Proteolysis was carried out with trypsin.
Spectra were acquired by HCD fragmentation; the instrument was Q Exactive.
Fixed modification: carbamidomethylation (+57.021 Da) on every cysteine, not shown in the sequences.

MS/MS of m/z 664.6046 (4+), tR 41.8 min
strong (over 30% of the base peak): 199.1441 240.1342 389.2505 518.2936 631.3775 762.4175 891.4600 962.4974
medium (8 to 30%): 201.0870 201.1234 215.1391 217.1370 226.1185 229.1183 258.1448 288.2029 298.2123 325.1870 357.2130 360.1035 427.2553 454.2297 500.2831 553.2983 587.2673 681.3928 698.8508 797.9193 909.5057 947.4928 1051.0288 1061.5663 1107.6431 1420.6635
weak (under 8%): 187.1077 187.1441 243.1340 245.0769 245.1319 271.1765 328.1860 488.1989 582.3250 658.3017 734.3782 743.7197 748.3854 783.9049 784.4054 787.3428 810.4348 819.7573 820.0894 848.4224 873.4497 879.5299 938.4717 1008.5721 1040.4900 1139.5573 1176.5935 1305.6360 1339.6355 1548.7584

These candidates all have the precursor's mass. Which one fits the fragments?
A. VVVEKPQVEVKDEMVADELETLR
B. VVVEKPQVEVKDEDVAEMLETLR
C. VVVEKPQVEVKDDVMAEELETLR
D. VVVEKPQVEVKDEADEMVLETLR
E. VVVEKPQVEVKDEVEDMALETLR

Choice B (VVVEKPQVEVKDEDVAEMLETLR).

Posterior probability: 99%
Labelled peaks:
187.1441	internal-TL-CO
199.1441	b2
201.0870	internal-AE
201.1234	internal-VE-CO
215.1391	internal-TL
217.1370	internal-ML-CO
226.1185	internal-PQ
229.1183	internal-VE
240.1342	internal-EK-H2O
243.1340	internal-LE
245.0769	internal-DE
245.1319	internal-ML
258.1448	internal-EK
271.1765	y2-NH3
288.2029	y2
298.2123	b3
325.1870	internal-PQV
328.1860	internal-VVE
357.2130	internal-VEK
360.1035	internal-DED
389.2505	y3
427.2553	b4
454.2297	internal-PQVE
488.1989	internal-KDED
500.2831	y4-H2O
518.2936	y4
553.2983	internal-PQVEV
631.3775	y5
681.3928	internal-PQVEVK
743.7197	y19+++
762.4175	y6
797.9193	b14++
819.7573	y21+++
820.0894	y21+++ isotope
873.4497	y7-H2O
879.5299	b8
891.4600	y7
938.4717	y16++
947.4928	b17++
962.4974	y8
1008.5721	b9
1051.0288	y18++
1061.5663	y9
1107.6431	b10
1176.5935	y10
1305.6360	y11
1420.6635	y12
1548.7584	y13